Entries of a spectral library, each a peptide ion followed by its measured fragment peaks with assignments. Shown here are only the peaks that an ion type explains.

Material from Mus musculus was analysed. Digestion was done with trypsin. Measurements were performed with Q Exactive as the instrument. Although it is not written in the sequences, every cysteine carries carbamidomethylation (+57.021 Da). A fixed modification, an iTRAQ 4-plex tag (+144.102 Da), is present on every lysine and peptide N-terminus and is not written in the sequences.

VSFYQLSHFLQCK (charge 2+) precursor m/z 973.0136
    mz=101.071 int=5 <Q immonium>
    mz=110.071 int=21 <H immonium>
    mz=120.081 int=9 <F immonium>
    mz=136.076 int=17 <Y immonium>
    mz=145.108 int=55 <whole tag>
    mz=197.103 int=4 <internal-SH-CO>
    mz=207.113 int=7 <internal-SF-CO>
    mz=216.182 int=26 <a1>
    mz=225.098 int=22 <internal-SH>
    mz=233.165 int=4 <internal-FL-CO>
    mz=235.107 int=6 <internal-SF>
    mz=242.150 int=5 <internal-QL>
    mz=244.177 int=35 <b1>
    mz=257.139 int=7 <internal-HF-CO>
    mz=261.160 int=4 <internal-FL>
    mz=285.134 int=15 <internal-HF>
    mz=291.215 int=45 <y1>
    mz=292.129 int=15 <internal-YQ>
    mz=303.215 int=4 <a2>
    mz=313.199 int=13 <b2-H2O>
    mz=320.170 int=4 <internal-LSH-H2O>
    mz=331.210 int=40 <b2>
    mz=338.182 int=11 <internal-LSH>
    mz=354.155 int=5 <internal-SHF-H2O>
    mz=372.166 int=28 <internal-SHF>
    mz=389.218 int=4 <internal-FLQ>
    mz=398.171 int=4 <internal-SFY>
    mz=398.218 int=4 <internal-HFL>
    mz=405.212 int=4 <internal-YQL>
    mz=434.219 int=6 <y2-NH3>
    mz=439.198 int=4 <internal-FYQ>
    mz=450.283 int=73 <a3>
    mz=451.246 int=100 <y2>
    mz=460.268 int=31 <b3-H2O>
    mz=478.278 int=92 <b3>
    mz=485.251 int=19 <internal-LSHF>
    mz=526.230 int=5 <internal-SFYQ>
    mz=526.278 int=6 <internal-HFLQ>
    mz=561.294 int=24 <y3-H2O>
    mz=562.277 int=67 <y3-NH3>
    mz=579.305 int=39 <y3>
    mz=613.351 int=42 <a4>
    mz=641.342 int=59 <b4>
    mz=692.388 int=74 <y4>
    mz=741.405 int=14 <a5>
    mz=751.386 int=5 <b5-H2O>
    mz=769.401 int=81 <b5>
    mz=822.434 int=6 <y5-NH3>
    mz=839.456 int=71 <y5>
    mz=882.484 int=24 <b6>
    mz=951.506 int=18 <b7-H2O>
    mz=959.493 int=4 <y6-NH3>
    mz=969.518 int=13 <b7>
    mz=976.516 int=28 <y6>
    mz=1045.542 int=5 <y7-H2O>
    mz=1046.526 int=4 <y7-NH3>
    mz=1063.547 int=36 <y7>
    mz=1078.578 int=5 <a8>
    mz=1088.567 int=8 <b8-H2O>
    mz=1106.579 int=7 <b8>
    mz=1176.629 int=14 <y8>
    mz=1225.644 int=3 <a9>
    mz=1253.642 int=4 <b9>
    mz=1287.664 int=10 <y9-NH3>
    mz=1304.701 int=4 <y9>
    mz=1467.755 int=5 <y10>
Confidence: 99%

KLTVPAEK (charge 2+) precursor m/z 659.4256
    mz=145.108 int=37 <whole tag>
    mz=169.097 int=3 <internal-PA>
    mz=291.214 int=80 <y1>
    mz=298.138 int=3 <internal-PAE>
    mz=314.205 int=2 <internal-LTV>
    mz=389.312 int=3 <a1>
    mz=402.246 int=8 <y2-H2O>
    mz=417.306 int=11 <b1>
    mz=420.257 int=16 <y2>
    mz=491.294 int=11 <y3>
    mz=502.396 int=5 <a2>
    mz=530.390 int=8 <b2>
    mz=570.340 int=4 <y4-H2O>
    mz=588.347 int=100 <y4>
    mz=603.444 int=3 <a3>
    mz=613.427 int=22 <b3-H2O>
    mz=631.438 int=12 <b3>
    mz=650.423 int=5 <p-H2O++>
    mz=687.418 int=10 <y5>
    mz=702.511 int=12 <a4>
    mz=712.496 int=11 <b4-H2O>
    mz=730.506 int=22 <b4>
    mz=788.466 int=8 <y6>
    mz=883.542 int=3 <y7-H2O>
    mz=898.596 int=3 <b6>
    mz=901.546 int=8 <y7>
    mz=1027.633 int=3 <b7>
Confidence: 99%